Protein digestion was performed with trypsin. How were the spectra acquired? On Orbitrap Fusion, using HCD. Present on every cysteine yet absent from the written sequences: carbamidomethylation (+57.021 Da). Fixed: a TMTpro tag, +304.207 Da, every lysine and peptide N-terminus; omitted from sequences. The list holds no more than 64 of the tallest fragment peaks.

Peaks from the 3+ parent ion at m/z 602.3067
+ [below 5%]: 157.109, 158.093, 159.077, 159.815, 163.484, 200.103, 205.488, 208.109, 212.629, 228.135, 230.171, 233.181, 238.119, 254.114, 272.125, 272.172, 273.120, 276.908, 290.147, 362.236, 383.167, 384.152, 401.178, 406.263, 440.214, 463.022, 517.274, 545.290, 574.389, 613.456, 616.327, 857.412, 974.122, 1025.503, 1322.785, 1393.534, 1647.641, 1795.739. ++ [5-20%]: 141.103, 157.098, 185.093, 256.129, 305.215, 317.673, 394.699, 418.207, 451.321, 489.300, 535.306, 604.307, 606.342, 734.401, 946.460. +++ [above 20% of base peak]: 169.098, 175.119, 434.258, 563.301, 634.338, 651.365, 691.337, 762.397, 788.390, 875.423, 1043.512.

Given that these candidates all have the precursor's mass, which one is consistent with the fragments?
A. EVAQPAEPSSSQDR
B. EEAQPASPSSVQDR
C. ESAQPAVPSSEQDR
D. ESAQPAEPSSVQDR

B
Number of matched b and y ions: 4 for A, 15 for B, 4 for C and 9 for D.

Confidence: 99%
Annotation:
ion	m/z
y1 +R	175.119
y2 +D	290.147
y3 +Q	418.207
y4 +V	517.274
y5 +S	604.307
y6 +S	691.337
y7 +P	788.390
y7²⁺	394.699
y8 +S	875.423
y9 +A	946.460
y10 +P	1043.512
b1 +E	434.258
b2 +E	563.301
b3 +A	634.338
b4 +Q	762.397
y1-H2O	157.109
y1-NH3	158.093
y2-NH3	273.120
y3-NH3	401.178
y8-H2O	857.412
y10-H2O	1025.503
b2-H2O	545.290
b3-H2O	616.327
a1	406.263
a2	535.306
a3	606.342
a4	734.401
internal PA-CO	141.103
internal SP-CO	157.098
internal AS	159.077
internal PA	169.098
internal SP	185.093
internal AQ	200.103
internal VQ	228.135
internal PAS-H2O	238.119
internal SPS-H2O	254.114
internal PAS	256.129
internal SPS	272.125
internal PASPS	440.214
tag ion	305.215